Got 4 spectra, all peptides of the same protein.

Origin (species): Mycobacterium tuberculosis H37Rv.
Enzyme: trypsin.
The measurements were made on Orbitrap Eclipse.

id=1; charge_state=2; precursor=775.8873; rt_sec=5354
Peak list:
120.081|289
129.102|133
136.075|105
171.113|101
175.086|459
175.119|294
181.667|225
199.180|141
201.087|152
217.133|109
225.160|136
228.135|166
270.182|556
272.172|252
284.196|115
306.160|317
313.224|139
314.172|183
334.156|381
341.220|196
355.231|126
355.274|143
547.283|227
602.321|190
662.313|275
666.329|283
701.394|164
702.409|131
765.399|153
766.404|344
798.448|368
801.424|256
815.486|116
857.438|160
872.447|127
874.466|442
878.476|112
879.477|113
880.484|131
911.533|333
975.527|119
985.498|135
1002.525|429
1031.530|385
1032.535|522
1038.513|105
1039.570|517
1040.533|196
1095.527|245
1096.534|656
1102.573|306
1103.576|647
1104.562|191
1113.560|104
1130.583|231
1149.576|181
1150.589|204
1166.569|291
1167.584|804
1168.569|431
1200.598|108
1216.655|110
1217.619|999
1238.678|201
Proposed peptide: FWSQQVLDEATAR
Confidence in the match: 0.99
Annotation:
- 120.081: Imm-F
- 175.119: y1
- 306.160: a2
- 334.156: b2
- 341.220: int. QVL
- 547.283: y5
- 662.313: y6
- 857.438: y8-NH3
- 874.466: y8
- 985.498: y9-NH3
- 1002.525: y9
- 1113.560: y10-NH3
- 1130.583: y10
- 1200.598: y11-NH3
- 1217.619: y11
Likely interfering peptide: VGLIAGC[Carbamidomethyl]LVTSGVM[Oxidation]R (2+), giving b3 270.182, y6 666.329, y7 765.399, y8 878.476, y9 1038.513, y10 1095.527, y11 1166.569

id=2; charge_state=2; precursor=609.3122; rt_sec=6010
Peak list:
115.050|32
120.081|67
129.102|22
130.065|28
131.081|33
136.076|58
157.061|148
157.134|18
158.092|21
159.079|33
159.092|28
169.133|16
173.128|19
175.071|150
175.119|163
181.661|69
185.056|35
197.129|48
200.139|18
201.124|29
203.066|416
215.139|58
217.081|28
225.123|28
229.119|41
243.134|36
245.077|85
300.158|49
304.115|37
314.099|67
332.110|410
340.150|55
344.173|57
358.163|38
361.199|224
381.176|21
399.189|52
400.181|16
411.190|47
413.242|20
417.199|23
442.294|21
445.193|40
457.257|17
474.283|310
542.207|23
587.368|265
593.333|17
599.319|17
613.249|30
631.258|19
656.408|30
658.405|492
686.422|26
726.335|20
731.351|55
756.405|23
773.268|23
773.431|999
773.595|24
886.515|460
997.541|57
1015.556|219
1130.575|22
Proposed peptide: SDELDALLWR
Confidence in the match: 0.99
Annotation:
- 158.092: y1-NH3
- 159.092: Imm-W
- 175.071: a2
- 175.119: y1
- 185.056: b2-H2O
- 201.124: int. LD-CO
- 203.066: b2
- 215.139: int. EL-CO
- 217.081: int. DE-CO
- 225.123: int. EL-H2O
- 229.119: int. LD
- 243.134: int. EL
- 245.077: int. DE
- 300.158: int. LDA
- 304.115: a3
- 314.099: b3-H2O
- 332.110: b3
- 340.150: int. DEL-H2O
- 344.173: y2-NH3
- 358.163: int. DEL
- 361.199: y2
- 413.242: int. LDAL
- 417.199: a4
- 445.193: b4
- 457.257: y3-NH3
- 474.283: y3
- 542.207: b5-H2O
- 587.368: y4
- 613.249: b6-H2O
- 631.258: b6
- 658.405: y5
- 726.335: b7-H2O
- 756.405: y6-NH3
- 773.431: y6
- 886.515: y7
- 997.541: y8-H2O
- 1015.556: y8
- 1130.575: y9

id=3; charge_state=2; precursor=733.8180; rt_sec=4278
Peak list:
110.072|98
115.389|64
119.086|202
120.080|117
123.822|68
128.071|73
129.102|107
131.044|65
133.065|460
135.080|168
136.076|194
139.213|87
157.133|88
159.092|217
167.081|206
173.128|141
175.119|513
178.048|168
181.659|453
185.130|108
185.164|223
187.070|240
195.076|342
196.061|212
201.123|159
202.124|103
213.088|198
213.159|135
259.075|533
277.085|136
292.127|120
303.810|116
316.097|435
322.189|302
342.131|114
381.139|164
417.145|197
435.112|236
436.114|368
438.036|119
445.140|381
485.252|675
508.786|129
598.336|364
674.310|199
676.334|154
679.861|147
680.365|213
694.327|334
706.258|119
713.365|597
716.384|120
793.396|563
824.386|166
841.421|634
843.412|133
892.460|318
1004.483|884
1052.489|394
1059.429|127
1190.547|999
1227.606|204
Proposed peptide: EM[Oxidation]GEYQDIYFR
Confidence in the match: 0.99
Annotation:
- 120.080: Imm-F
- 136.076: Imm-Y
- 175.119: y1
- 187.070: int. GE
- 213.088: b2-CH4SO
- 259.075: b2-H2O
- 277.085: b2
- 292.127: int. YQ
- 316.097: b3-H2O
- 322.189: y2
- 445.140: b4-H2O
- 485.252: y3
- 598.336: y4
- 713.365: y5
- 824.386: y6-NH3
- 841.421: y6
- 1004.483: y7
- 1190.547: y9

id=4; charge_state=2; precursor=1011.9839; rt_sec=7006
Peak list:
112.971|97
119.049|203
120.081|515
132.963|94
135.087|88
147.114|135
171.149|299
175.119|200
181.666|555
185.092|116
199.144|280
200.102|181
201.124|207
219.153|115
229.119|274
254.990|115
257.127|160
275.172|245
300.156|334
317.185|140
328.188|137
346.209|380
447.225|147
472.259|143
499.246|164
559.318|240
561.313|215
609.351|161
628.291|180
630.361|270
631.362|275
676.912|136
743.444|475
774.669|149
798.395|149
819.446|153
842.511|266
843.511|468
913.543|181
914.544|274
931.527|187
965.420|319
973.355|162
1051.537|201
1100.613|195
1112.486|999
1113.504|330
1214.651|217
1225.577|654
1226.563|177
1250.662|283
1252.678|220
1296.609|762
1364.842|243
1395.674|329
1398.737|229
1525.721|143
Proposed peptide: DLAQAEVALFC[Carbamidomethyl]EDMAALR
Confidence in the match: 0.99
Annotation:
- 120.081: Imm-F
- 175.119: y1
- 201.124: a2
- 229.119: b2
- 300.156: b3
- 499.246: b5
- 561.313: y5
- 628.291: b6
- 798.395: b8
- 965.420: y8
- 1112.486: y9
- 1225.577: y10
- 1296.609: y11
- 1395.674: y12
Likely interfering peptide: VVEAFAPAHVVEFFATTDGQAVLANVAGAK (3+), giving y1 147.114, b2 199.144, y3 275.172, b3 328.188, y4 346.209, y6 559.318, y7 630.361, y8 743.444, y9 842.511, y10 913.543

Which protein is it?
L-cysteine:1D-myo-inositol 2-amino-2-deoxy-alpha-D-glucopyranoside ligase (mshC, P9WJM9).

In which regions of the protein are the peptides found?
DLAQAEVALFCEDMAALR (102-119), EMGEYQDIYFR (155-165), SDELDALLWR (200-209), FWSQQVLDEATAR (329-341).

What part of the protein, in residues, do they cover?
52 of 414 residues, which is 13%.